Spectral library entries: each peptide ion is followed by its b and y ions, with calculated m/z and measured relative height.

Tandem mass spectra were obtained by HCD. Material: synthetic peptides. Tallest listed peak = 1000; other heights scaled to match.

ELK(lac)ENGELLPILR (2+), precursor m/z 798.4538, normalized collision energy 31
175.119 : 161 = y1; 243.134 : 23 = b2; 288.203 : 72 = y2; 372.182 : 13 = b6++; 401.287 : 28 = y3; 443.250 : 293 = b3; 498.340 : 1000 = y4; 572.293 : 19 = b4
611.424 : 204 = y5; 677.390 : 20 = y11++; 724.508 : 290 = y6; 743.357 : 43 = b6; 853.551 : 131 = y7; 872.400 : 8 = b7; 910.572 : 377 = y8; 1024.615 : 351 = y9
1153.658 : 504 = y10; 1353.774 : 44 = y11

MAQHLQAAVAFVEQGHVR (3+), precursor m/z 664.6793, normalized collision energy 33
175.119 : 365 = y1; 274.187 : 100 = y2; 298.667 : 48 = y5++; 355.176 : 42 = b6++; 363.188 : 71 = y6++; 390.695 : 142 = b7++; 411.246 : 88 = y3; 412.722 : 102 = y7++
426.213 : 239 = b8++; 468.202 : 48 = b4; 468.268 : 366 = y4; 475.747 : 220 = b9++; 486.257 : 65 = y8++; 511.266 : 68 = b10++; 521.775 : 57 = y9++; 581.286 : 141 = b5
596.326 : 472 = y5; 709.345 : 199 = b6; 725.369 : 1000 = y6; 780.382 : 265 = b7; 824.437 : 643 = y7; 851.419 : 669 = b8; 950.488 : 300 = b9; 971.506 : 679 = y8
1021.525 : 516 = b10; 1042.543 : 460 = y9; 1141.611 : 189 = y10; 1168.593 : 146 = b11

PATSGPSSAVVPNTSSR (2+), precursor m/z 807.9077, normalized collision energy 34
169.097 : 255 = b2; 175.119 : 148 = y1; 270.145 : 190 = b3; 349.183 : 27 = y3; 357.177 : 43 = b4; 414.198 : 64 = b5; 450.231 : 27 = y4; 601.312 : 29 = y12++
661.326 : 1000 = y6; 756.352 : 53 = b9; 760.395 : 335 = y7; 855.421 : 77 = b10; 859.463 : 272 = y8; 930.500 : 288 = y9; 954.489 : 66 = b11; 1017.532 : 217 = y10
1104.564 : 142 = y11; 1201.617 : 553 = y12; 1258.639 : 416 = y13; 1345.671 : 357 = y14; 1446.718 : 141 = y15; 1517.755 : 41 = y16